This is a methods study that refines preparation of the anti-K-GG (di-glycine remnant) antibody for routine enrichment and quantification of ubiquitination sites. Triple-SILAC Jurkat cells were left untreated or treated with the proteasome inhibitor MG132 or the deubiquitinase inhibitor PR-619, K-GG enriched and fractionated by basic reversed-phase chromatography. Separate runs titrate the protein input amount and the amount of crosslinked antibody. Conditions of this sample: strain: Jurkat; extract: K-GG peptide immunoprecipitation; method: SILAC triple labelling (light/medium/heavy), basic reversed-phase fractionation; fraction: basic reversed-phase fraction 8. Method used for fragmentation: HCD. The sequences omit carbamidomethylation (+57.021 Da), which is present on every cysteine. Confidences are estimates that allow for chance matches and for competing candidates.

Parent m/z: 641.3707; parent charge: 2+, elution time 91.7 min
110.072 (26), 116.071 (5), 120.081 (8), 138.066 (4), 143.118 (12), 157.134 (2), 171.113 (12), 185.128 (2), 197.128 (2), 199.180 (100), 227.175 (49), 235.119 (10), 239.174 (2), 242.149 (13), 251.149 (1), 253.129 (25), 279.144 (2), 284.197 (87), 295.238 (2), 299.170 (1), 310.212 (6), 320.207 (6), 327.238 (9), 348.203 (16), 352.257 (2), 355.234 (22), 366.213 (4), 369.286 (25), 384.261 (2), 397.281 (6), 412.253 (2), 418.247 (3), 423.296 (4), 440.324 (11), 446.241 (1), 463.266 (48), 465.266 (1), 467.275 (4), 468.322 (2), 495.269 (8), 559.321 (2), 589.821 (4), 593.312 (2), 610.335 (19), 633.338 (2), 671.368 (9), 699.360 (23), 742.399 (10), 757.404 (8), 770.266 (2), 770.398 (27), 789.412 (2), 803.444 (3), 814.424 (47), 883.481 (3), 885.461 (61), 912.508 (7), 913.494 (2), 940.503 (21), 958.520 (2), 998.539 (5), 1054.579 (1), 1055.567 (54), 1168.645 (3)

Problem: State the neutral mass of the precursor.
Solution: 1280.727 Da, calculated as (m/z − 1.00728) × 2.

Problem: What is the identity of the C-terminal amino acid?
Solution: P, proline.

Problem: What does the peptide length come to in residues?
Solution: It has 12 residues.

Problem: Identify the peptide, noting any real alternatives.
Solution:
1. LLGLAGFFPLHP, probability 99%

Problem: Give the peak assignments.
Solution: a2 199.180; b3 284.197; y8 885.461; y10 1055.567; b2 227.175; y4 463.266; y7 814.424; Imm-H 110.072; a4 369.286; y2 253.129; internal LGLA 355.234; y5 610.335; y3-H2O 348.203; internal GLA 242.149; internal LG-CO 143.118; internal LG 171.113; a5 440.324; y2-H2O 235.119; Imm-F 120.081; y6 757.404; internal FPLH 495.269; b4 397.281; y9 998.539; y1 116.071; y3 366.213; y11 1168.645; internal LA 185.128; b5 468.322; internal LA-CO 157.134; internal GLAG 299.170; internal LH 251.149

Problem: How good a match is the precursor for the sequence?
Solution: Computed m/z 641.3713, giving -1.0 ppm error.

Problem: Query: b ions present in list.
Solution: b2, b3, b4 and b5.

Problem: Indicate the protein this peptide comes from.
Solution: Small ribosomal subunit protein bS16m (MRPS16, Q9Y3D3), residues 90 to 101.